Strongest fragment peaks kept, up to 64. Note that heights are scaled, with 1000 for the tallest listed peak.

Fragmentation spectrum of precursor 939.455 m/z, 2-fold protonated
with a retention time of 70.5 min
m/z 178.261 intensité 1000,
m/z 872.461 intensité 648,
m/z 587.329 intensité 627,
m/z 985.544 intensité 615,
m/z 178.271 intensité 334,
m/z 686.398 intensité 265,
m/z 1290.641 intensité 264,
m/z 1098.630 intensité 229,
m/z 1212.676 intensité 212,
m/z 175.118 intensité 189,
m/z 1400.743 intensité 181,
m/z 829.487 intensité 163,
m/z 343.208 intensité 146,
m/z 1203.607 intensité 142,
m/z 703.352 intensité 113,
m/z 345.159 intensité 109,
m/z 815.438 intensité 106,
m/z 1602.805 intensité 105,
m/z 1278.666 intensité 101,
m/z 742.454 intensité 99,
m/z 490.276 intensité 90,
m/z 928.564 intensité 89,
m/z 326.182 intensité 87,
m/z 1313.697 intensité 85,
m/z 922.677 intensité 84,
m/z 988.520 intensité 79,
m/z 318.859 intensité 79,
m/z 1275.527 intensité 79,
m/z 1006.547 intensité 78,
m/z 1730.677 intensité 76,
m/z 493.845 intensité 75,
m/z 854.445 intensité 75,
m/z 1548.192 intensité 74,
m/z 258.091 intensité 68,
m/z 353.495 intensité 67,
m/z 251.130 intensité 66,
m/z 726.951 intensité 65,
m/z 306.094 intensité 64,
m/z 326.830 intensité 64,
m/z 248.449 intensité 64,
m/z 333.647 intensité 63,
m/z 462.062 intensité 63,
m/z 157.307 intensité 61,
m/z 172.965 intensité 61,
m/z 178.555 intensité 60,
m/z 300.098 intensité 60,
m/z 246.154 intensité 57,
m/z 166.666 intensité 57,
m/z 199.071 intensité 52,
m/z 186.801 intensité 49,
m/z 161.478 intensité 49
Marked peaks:
- y(1) +R, 175.118
- y(2) +A, 246.154
- y(3) +P, 343.208
- y(4) +F, 490.276
- y(5) +P, 587.329
- y(6) +V, 686.398
- y(7) +E, 815.438
- y(8) +G, 872.461
- y(9) +L, 985.544
- y(10) +I, 1098.630
- y(11) +N, 1212.676
- y(13) +ST, 1400.743
- y(15) +SD, 1602.805
- y(3)-NH3, 326.182
- y(8)-H2O, 854.445
- b(3)-H2O, 258.091
What it could be:
1) GSMSDSTNILGEVPFPAR, probability 99%
PTMs: none; Elemental formula: C80H128N22O28S; Explained intensity: 48%; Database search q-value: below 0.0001; From protein: Modulator of VRAC current 1 (MLC1, A0A2I3LZ86); Protein positions: 176-193; Measured neutral mass: 1876.895 Da; Residues the ladder does not order: G1-M3, S4-D5, S6-T7

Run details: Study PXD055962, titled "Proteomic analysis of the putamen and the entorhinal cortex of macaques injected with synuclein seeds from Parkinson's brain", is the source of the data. Baboons were injected in the striatum with small or large alpha-synuclein proteopathic seeds purified from Parkinson's disease brains to study prion-like spreading in primates. Proteomics of the putamen (local) and entorhinal cortex (distant) was performed to assess temporal and spatial responses to seed injection. Sample details: organism: Papio (baboon). The protein sample was treated with trypsin for digestion. Precursors were fragmented using HCD; instrument: Orbitrap Fusion Lumos.